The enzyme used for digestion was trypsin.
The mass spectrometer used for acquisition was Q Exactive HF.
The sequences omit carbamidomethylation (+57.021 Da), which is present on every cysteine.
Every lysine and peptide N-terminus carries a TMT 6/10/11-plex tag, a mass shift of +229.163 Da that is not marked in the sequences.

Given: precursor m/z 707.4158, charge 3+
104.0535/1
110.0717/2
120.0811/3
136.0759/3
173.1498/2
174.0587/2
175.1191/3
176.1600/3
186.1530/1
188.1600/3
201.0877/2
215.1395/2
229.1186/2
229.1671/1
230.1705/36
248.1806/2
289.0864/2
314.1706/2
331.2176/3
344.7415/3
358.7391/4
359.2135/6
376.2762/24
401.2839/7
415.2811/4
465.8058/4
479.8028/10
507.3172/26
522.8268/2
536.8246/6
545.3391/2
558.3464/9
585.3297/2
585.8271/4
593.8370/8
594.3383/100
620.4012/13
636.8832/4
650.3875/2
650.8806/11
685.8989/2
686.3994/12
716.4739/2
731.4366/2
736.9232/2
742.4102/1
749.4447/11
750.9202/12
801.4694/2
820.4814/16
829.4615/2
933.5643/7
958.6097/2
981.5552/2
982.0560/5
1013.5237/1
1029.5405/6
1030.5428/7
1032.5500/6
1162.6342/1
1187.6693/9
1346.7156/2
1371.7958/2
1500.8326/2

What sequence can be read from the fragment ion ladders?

The 3+ precursor ion, m/z 707.4158, has neutral mass 2119.226 Da.

y ladder from the C-terminus, baseline water + proton = 19.018:
y1 376.2762: +357.2584 = K(+229.16)
y2 507.3172: +131.0410 = M
y3 620.4012: +113.0840 = L/I
y4 749.4447: +129.0435 = E
y5 820.4814: +71.0367 = A
y6 933.5643: +113.0829 = L/I
y8 1162.6342: +229.0699 = a gap that may be D + N (this step gives no order)
Delta mass, final y ion to intact peptide (MH+): 957.60 = a gap, left open

Reading the b ions from the N-terminus, with a proton (1.007) as the start:
b1 359.2135: +358.2062 = E with the terminal +229.16
b2 716.4739: +357.2604 = K(+229.16)
b ion 1187.6693: +471.1954 = a gap, left open
b ion 1371.7958: +184.1265 = a gap that may be A + L/I (this step gives no order)
b ion 1500.8326: +129.0368 = E
Interval from the last b ion to the full peptide (MH+ less H2O): 601.39 = a gap, left open

Between the cleavages of b 716.4739 and y 1162.6342, by the precursor mass: 242.13 = a gap that may be E + L/I (this step gives no order)

These steps get as far as EK[242.13][229.0699]LAELMK, leaving the gaps open. L is written for L/I.

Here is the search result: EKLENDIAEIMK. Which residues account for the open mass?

LE accounts for the 242.13 gap (calc. 242.127).
ND accounts for the 229.0699 gap (calc. 229.070).
Its calculated mass is 2119.217 Da, and the precursor gives 2119.226.

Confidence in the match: very strong
Peak labels: y(1) = 376.2762, y(2) = 507.3172, y(3) = 620.4012, y(4) = 749.4447, y(5) = 820.4814, y(6) = 933.5643, y(8) = 1162.6342, b(1) = 359.2135, b(2) = 716.4739, b(2)(2+) = 358.7391, b(3)(2+) = 415.2811, b(4)(2+) = 479.8028, b(5)(2+) = 536.8246, b(6) = 1187.6693, b(6)(2+) = 594.3383, b(7)(2+) = 650.8806, b(8) = 1371.7958, b(8)(2+) = 686.3994, b(9) = 1500.8326, b(9)(2+) = 750.9202, y(4)-H2O = 731.4366, b(6)-H2O(2+) = 585.3297, b(6)-NH3(2+) = 585.8271, b(9)-NH3(2+) = 742.4102, a(1) = 331.2176, internal AE = 201.0877, internal DI = 229.1186, internal IAE = 314.1706, immonium M = 104.0535, whole tag = 230.1705